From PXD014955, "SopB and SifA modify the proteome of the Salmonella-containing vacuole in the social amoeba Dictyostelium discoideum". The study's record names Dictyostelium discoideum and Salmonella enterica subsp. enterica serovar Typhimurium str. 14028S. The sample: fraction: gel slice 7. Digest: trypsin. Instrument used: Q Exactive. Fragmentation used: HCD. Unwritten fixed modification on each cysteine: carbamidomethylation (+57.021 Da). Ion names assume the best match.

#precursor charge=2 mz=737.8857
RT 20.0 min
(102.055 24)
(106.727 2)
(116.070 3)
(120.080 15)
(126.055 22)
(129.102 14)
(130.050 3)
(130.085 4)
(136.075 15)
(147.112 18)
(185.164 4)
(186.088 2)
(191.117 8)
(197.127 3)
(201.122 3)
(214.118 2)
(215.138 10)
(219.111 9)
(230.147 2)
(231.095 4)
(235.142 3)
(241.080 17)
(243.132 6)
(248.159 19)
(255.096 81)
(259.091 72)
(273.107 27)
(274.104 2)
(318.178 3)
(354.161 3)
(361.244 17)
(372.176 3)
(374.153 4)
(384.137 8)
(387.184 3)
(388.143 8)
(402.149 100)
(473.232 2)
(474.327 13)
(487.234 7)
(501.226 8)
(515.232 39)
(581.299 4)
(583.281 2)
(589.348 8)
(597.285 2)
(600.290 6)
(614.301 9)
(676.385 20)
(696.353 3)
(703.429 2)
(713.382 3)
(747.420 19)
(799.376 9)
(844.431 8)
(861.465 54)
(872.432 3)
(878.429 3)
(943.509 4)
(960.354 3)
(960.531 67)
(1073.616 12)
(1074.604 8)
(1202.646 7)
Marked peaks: 102.055 [immonium E] | 116.070 [a1+] | 129.102 [y1-H2O+] | 130.085 [y1-NH3+] | 147.112 [y1+] | 186.088 [internal-NA] | 197.127 [internal-LT-H2O] | 214.118 [internal-VN] | 215.138 [internal-LT] | 230.147 [y2-H2O+] | 231.095 [internal-EE-CO] | 241.080 [internal-EE-H2O] | 243.132 [internal-EI] | 248.159 [y2+] | 255.096 [b2-H2O+] | 259.091 [internal-EE] | 273.107 [b2+] | 274.104 [internal-ASD] | 361.244 [y3+] | 372.176 [internal-EEI] | 374.153 [a3+] | 384.137 [b3-H2O+] | 387.184 [internal-ASDI] | 388.143 [internal-NASD] | 402.149 [b3+] | 474.327 [y4+] | 487.234 [a4+] | 515.232 [b4+] | 589.348 [y5+] | 614.301 [b5+] | 676.385 [y6+] | 747.420 [y7+] | 799.376 [b7+] | 844.431 [y8-NH3+] | 861.465 [y8+] | 943.509 [y9-NH3+] | 960.531 [y9+] | 1073.616 [y10+] | 1202.646 [y11+]
Proposed peptide: [Acetyl]-TEEIVNASDILTK (0.99)
Modifications: acetylation on the N-terminus | Elemental formula: C63H107N15O25 | Explained intensity: 84% | Bond coverage: 11 of 12 | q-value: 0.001 | Protein match: Ribosome biogenesis regulatory protein homolog (rrs1, Q869Q2) | Protein positions: 2-14 | Protein's organism: Dictyostelium discoideum | Measured neutral mass: 1473.757 Da | Residues whose order the peaks leave open: T1-E2